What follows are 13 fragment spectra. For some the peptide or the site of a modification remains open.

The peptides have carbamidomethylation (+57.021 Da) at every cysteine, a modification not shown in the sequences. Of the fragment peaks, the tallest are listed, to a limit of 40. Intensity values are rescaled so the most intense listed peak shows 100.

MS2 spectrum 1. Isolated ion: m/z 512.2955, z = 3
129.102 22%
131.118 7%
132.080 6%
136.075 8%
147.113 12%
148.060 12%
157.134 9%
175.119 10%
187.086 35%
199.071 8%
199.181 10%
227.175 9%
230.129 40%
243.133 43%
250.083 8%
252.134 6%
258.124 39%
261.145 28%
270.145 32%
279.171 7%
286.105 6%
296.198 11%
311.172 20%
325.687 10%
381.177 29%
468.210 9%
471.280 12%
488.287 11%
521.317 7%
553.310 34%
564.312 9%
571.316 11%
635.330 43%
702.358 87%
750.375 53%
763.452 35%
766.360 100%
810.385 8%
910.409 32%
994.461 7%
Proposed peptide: none found

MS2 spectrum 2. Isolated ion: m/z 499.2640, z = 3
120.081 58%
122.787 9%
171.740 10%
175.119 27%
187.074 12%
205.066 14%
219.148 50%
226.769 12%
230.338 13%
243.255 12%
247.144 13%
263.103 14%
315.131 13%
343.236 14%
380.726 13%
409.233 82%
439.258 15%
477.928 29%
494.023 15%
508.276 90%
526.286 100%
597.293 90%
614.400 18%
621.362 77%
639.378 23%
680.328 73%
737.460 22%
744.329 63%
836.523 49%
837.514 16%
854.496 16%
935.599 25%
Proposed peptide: not identified

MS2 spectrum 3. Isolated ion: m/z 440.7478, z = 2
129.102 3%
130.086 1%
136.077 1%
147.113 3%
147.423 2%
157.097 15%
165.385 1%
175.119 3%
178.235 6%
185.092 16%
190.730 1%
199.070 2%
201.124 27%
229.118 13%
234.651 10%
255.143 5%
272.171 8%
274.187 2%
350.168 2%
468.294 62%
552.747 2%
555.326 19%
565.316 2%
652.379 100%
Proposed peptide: VEPSPVPR
Posterior probability: 0.85
Other candidates: other 0.15
Share of listed intensity explained: 91% | Source protein: Homeobox protein cut-like (LOC113503083, A0A7E5WK19) | Species: Trichoplusia ni | Stretches of unproven order: V1-E2, P5-V6
Ion assignments: internal-PS-CO 157.097, y1 175.119, internal-PS 185.092, a2 201.124, b2 229.118, y4++ 234.651, y2-NH3 255.143, y2 272.171, y4 468.294, y5 555.326, y6 652.379

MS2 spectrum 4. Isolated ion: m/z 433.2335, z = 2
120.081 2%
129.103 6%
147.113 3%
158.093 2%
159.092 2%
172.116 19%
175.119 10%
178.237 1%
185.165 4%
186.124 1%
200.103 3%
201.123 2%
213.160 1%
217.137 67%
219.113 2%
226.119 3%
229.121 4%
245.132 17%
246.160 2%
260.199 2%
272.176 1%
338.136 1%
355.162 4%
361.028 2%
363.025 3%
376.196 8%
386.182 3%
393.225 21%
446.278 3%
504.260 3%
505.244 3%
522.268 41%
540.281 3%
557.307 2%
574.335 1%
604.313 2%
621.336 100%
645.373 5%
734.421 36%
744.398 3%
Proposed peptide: MLVEFAR
Posterior probability: 0.95
Share of listed intensity explained: 82% | Stretches of unproven order: none
Ion assignments: imm. F 120.081, y1-NH3 158.093, y1 175.119, internal-LV-CO 185.165, internal-VE-CO 201.123, internal-LV 213.160, a2 217.137, internal-FA 219.113, internal-VE 229.121, b2 245.132, y2 246.160, y3-NH3 376.196, y3 393.225, y4-H2O 504.260, y4-NH3 505.244, y4 522.268, y5-NH3 604.313, y5 621.336, y6 734.421

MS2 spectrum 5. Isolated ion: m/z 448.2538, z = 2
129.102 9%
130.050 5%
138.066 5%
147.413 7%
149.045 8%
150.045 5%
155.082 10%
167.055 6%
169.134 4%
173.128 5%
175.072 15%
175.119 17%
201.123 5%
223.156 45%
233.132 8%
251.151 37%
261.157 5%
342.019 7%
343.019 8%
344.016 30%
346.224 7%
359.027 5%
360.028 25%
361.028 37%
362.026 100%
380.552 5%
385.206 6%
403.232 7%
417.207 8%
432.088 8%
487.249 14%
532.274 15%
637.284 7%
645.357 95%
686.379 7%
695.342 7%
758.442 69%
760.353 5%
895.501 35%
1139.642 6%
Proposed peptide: HLIEVER
Posterior probability: 0.90
Share of listed intensity explained: 46% | Source protein: Uncharacterized protein LOC113494853 isoform X1 (LOC113494853, A0A7E5VLK9) | Species: Trichoplusia ni | Stretches of unproven order: V5-E6
Ion assignments: y1 175.119, a2 223.156, b2 251.151, b3-H2O 346.224, y3 403.232, y4 532.274, y5 645.357, y6 758.442, precursor 895.501

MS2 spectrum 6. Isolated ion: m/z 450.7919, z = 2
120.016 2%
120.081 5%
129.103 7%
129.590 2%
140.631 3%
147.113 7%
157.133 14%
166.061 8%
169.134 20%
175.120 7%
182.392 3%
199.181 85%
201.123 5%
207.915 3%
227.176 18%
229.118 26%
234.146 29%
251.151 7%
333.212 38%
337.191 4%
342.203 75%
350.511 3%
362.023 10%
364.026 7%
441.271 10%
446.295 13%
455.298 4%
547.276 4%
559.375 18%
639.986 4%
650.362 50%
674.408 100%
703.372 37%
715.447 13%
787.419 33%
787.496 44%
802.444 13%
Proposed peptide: LLDLIVSK
Posterior probability: 0.99
Share of listed intensity explained: 65% | Source protein: EKC/KEOPS complex subunit TPRKB-like (LOC113508099, A0A7E5X2H7) | Species: Trichoplusia ni | Stretches of unproven order: none
Ion assignments: y1-H2O 129.103, y1 147.113, a2 199.181, internal-LD-CO 201.123, b2 227.176, internal-LD 229.118, y2 234.146, y3 333.212, b3 342.203, internal-DLIV 441.271, y4 446.295, y5 559.375, y6 674.408, y7 787.496

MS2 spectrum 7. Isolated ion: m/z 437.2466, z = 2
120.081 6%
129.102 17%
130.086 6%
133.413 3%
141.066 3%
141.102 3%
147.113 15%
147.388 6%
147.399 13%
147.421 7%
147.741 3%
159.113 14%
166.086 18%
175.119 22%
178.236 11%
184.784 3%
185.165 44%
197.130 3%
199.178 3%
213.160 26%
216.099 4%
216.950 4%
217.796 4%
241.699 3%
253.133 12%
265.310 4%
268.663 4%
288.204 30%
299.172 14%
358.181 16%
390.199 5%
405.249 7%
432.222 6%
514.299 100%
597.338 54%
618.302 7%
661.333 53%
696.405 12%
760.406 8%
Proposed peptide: IVM[Oxidation]PELR
Posterior probability: 0.85
Other candidates: other 0.15
Share of listed intensity explained: 62% | Stretches of unproven order: P4-E5
Ion assignments: y1 175.119, a2 185.165, b2 213.160, y2 288.204, precursor-CH4SO++ 405.249, y4 514.299, y5-CH4SO 597.338, y5 661.333, y6-CH4SO 696.405, y6 760.406

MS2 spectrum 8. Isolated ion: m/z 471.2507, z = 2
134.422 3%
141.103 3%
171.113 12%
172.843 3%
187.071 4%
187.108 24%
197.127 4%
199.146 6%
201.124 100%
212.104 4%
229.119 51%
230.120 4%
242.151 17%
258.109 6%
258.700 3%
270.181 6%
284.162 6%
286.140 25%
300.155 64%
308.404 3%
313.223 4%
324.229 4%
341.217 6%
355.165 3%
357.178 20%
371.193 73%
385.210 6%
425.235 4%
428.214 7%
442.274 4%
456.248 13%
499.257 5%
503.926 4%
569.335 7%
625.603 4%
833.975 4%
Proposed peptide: DLAAVVADAP
Posterior probability: 0.60
Other candidates: other 0.40
Ion assignments: internal-AV 171.113, internal-AD 187.071, y2 187.108, internal-VV 199.146, a2 201.124, b2 229.119, internal-AAV 242.151, internal-ADA 258.109, internal-AVV 270.181, internal-VAD 286.140, b3 300.155, internal-AAVV 341.217, y4-H2O 355.165, internal-VADA 357.178, b4 371.193, internal-VVAD 385.210, b6 569.335

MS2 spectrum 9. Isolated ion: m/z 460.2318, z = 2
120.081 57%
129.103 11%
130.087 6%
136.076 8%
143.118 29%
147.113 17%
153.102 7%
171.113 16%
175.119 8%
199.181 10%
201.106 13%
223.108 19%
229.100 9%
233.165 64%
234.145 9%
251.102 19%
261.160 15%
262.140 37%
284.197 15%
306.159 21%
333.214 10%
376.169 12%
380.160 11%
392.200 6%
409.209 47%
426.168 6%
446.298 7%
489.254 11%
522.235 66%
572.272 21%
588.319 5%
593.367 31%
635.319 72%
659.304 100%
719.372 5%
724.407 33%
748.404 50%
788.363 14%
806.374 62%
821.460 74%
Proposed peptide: LFSYFDK
Posterior probability: 0.98
Share of listed intensity explained: 49% | Source protein: Nuclear pore complex protein Nup133 (LOC113492995, A0A7E5VE26) | Species: Trichoplusia ni | Stretches of unproven order: none
Ion assignments: imm. F 120.081, y1-H2O 129.103, y1-NH3 130.087, imm. Y 136.076, y1 147.113, internal-SY-CO 223.108, a2 233.165, internal-SY 251.102, b2 261.160, y2 262.140, y3 409.209, internal-YFD 426.168, y4 572.272, y5 659.304, y6-H2O 788.363, y6 806.374

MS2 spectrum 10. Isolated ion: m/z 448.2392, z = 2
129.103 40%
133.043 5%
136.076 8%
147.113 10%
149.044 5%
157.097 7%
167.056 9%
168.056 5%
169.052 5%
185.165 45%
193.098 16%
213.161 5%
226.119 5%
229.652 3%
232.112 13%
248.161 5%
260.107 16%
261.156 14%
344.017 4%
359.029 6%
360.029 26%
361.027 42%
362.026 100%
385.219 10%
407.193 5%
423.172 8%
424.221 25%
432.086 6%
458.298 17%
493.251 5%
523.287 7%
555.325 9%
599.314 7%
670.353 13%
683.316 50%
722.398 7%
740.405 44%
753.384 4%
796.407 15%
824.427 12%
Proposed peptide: VICVYNK
Posterior probability: 0.98
Share of listed intensity explained: 37% | Stretches of unproven order: none
Ion assignments: y1-H2O 129.103, imm. C(cam) 133.043, imm. Y 136.076, y1 147.113, a2 185.165, b2 213.161, y2 261.156, y3-NH3 407.193, internal-CVY 423.172, y3 424.221, y4 523.287, y5 683.316, y6 796.407

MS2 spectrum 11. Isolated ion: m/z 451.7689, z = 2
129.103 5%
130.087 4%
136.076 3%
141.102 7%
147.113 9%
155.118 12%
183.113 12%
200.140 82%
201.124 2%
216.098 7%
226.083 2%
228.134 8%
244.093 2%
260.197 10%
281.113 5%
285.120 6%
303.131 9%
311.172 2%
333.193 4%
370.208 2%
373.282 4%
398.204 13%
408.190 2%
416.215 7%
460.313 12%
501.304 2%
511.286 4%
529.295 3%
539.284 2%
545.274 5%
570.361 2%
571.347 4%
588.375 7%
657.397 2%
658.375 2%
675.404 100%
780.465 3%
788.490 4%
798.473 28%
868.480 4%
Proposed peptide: NISQSLLK
Posterior probability: 0.99
Share of listed intensity explained: 74% | Source protein: EKC/KEOPS complex subunit TPRKB-like (LOC113508099, A0A7E5X2H7) | Species: Trichoplusia ni | Stretches of unproven order: none
Ion assignments: y1-H2O 129.103, y1-NH3 130.087, y1 147.113, internal-IS-H2O 183.113, a2 200.140, internal-IS 201.124, internal-SQ 216.098, b2 228.134, y2 260.197, internal-SQS-H2O 285.120, internal-SQS 303.131, y3 373.282, internal-ISQS 416.215, y4 460.313, y5-H2O 570.361, y5-NH3 571.347, y5 588.375, y6-H2O 657.397, y6-NH3 658.375, y6 675.404, y7 788.490

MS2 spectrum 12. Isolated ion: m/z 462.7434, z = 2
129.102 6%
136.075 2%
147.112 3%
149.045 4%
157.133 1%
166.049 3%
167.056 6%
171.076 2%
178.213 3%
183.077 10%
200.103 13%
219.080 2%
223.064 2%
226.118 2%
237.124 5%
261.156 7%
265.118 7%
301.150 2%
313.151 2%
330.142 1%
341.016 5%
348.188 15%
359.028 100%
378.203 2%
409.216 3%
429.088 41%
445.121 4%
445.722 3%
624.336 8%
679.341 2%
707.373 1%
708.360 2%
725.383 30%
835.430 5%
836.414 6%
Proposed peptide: unassigned

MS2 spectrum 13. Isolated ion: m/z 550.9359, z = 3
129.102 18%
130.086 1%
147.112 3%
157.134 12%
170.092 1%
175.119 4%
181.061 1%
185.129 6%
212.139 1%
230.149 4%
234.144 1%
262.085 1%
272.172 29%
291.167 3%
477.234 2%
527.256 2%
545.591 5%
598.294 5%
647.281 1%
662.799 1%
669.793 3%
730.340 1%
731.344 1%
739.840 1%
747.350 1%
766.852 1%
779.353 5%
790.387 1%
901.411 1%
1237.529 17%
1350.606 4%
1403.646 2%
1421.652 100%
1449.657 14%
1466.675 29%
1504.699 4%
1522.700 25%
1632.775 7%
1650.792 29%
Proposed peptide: no confident match

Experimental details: The study covers Spodoptera frugiperda and Trichoplusia ni. Proteins were proteolysed with trypsin. Processing: isotope clusters collapsed and converted to charge 1; other peaks left as measured.